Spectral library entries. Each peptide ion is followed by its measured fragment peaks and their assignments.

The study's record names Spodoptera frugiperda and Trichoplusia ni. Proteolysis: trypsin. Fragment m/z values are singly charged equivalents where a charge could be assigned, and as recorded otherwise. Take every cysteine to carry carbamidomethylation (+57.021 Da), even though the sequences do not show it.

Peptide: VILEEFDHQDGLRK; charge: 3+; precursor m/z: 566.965
> [110.072, 28] = imm(H)
> [120.081, 29] = imm(F)
> [129.102, 18] = y1-H2O
> [136.076, 29]
> [141.102, 9]
> [147.113, 16] = y1
> [155.118, 14]
> [175.119, 17]
> [183.113, 18]
> [185.165, 100] = a2
> [199.181, 13]
> [200.139, 92] = y3-NH3++
> [201.123, 16]
> [213.160, 29] = b2
> [215.139, 29] = internal-LE-CO
> [228.134, 17]
> [243.134, 24] = internal-LE
> [283.111, 10]
> [311.106, 9]
> [319.198, 8]
> [345.224, 13]
> [372.176, 11] = internal-LEE
> [473.320, 26] = y4
> [569.298, 10]
> [588.351, 12] = y5
> [685.407, 18]
> [716.406, 16] = y6
> [725.368, 12]
> [782.460, 9]
> [783.462, 28]
> [853.464, 45] = y7
> [905.494, 40]
> [968.490, 19] = y8
> [1115.556, 15] = y9
> [1227.564, 12] = y10-NH3
> [1355.632, 12] = y11-H2O
> [1358.627, 12]
> [1373.638, 15] = y11
> [1468.711, 8] = y12-H2O
> [1486.728, 31] = y12
Match confidence: 99%

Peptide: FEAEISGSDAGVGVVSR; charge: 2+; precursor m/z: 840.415
> [110.072, 6]
> [120.081, 40] = imm(F)
> [129.102, 6]
> [136.076, 4]
> [147.113, 4]
> [173.092, 4] = internal-EA-CO
> [175.119, 13] = y1
> [183.077, 4] = internal-EA-H2O
> [201.087, 22] = internal-EA
> [201.123, 6] = internal-IS
> [215.139, 4] = internal-EI-CO
> [217.081, 7]
> [243.134, 3] = internal-EI
> [249.124, 28] = a2
> [262.151, 7] = y2
> [264.134, 4]
> [277.119, 60] = b2
> [312.119, 5] = internal-EAE-H2O
> [314.171, 6] = internal-AEI
> [330.131, 8] = internal-EAE
> [330.167, 4] = internal-EIS
> [348.156, 30] = b3
> [361.220, 8] = y3
> [449.203, 7] = a4
> [477.198, 18] = b4
> [517.311, 14] = y5
> [616.382, 4] = y6
> [673.400, 12] = y7
> [744.437, 39] = y8
> [823.386, 17]
> [859.465, 11] = y9
> [907.538, 8]
> [946.496, 10] = y10
> [1003.517, 40] = y11
> [1047.533, 8]
> [1072.539, 7] = y12-H2O
> [1090.549, 100] = y12
> [1203.633, 37] = y13
> [1332.678, 9] = y14
> [1403.714, 10] = y15
Match confidence: 99%

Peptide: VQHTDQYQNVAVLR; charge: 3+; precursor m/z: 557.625
> [110.072, 21] = imm(H)
> [119.049, 5]
> [129.102, 5]
> [136.076, 100] = imm(Y)
> [147.113, 4]
> [158.092, 5] = y1-NH3
> [171.113, 6] = internal-VA
> [175.119, 34] = y1
> [181.097, 5]
> [186.124, 7] = internal-NV-CO
> [191.082, 12]
> [214.119, 5] = internal-NV
> [239.114, 6] = internal-HT
> [271.177, 14] = y2-NH3
> [285.156, 6] = internal-NVA
> [288.203, 11] = y2
> [292.130, 6] = internal-QY
> [322.155, 9]
> [350.152, 6]
> [354.140, 7] = internal-HTD
> [365.193, 13] = b3
> [387.271, 19] = y3
> [458.309, 78] = y4
> [466.241, 5] = b4
> [482.198, 10] = internal-QHTD
> [581.268, 16] = b5
> [598.294, 13]
> [654.394, 9] = y6-NH3
> [671.420, 48] = y6
> [691.316, 5] = b6-H2O
> [692.306, 5] = b6-NH3
> [709.326, 28] = b6
> [763.403, 9]
> [765.426, 5]
> [782.452, 14] = y7-NH3
> [799.478, 12] = y7
> [827.369, 17]
> [844.395, 12] = a7
> [855.367, 5] = b7-NH3
> [872.388, 10] = b7
Match confidence: 99%